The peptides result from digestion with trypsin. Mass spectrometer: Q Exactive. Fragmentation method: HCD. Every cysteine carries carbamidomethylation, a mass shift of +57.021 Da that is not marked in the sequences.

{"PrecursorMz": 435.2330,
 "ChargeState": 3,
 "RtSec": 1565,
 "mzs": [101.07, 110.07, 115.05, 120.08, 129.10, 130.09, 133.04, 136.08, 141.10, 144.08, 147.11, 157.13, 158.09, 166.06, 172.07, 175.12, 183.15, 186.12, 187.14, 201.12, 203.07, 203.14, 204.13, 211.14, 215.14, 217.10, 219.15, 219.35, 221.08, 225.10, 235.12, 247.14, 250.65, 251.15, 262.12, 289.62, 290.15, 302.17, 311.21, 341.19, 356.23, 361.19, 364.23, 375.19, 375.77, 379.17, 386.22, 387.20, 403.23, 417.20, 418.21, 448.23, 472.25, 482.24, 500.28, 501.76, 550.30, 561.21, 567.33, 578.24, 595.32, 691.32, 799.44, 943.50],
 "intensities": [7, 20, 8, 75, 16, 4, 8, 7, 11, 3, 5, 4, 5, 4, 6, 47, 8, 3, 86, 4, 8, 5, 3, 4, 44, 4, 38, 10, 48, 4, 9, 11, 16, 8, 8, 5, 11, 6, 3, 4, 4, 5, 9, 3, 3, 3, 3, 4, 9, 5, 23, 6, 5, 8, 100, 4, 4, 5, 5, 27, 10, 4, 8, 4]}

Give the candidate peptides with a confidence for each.
VFNGSGK[GG]PIDR (confidence 90%)

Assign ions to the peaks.
175.12 = y1, 290.15 = y2, 403.23 = y3, 500.28 = y4, 250.65 = y4^2+, 799.44 = y6, 943.50 = y8, 472.25 = y8^2+, 247.14 = b2, 361.19 = b3, 418.21 = b4, 158.09 = y1-NH3, 219.15 = a2, 144.08 = int. NG-CO, 172.07 = int. NG, 183.15 = int. PI-CO, 211.14 = int. PI, 262.12 = int. FN, 387.20 = int. SGK[GG], 120.08 = imm(F)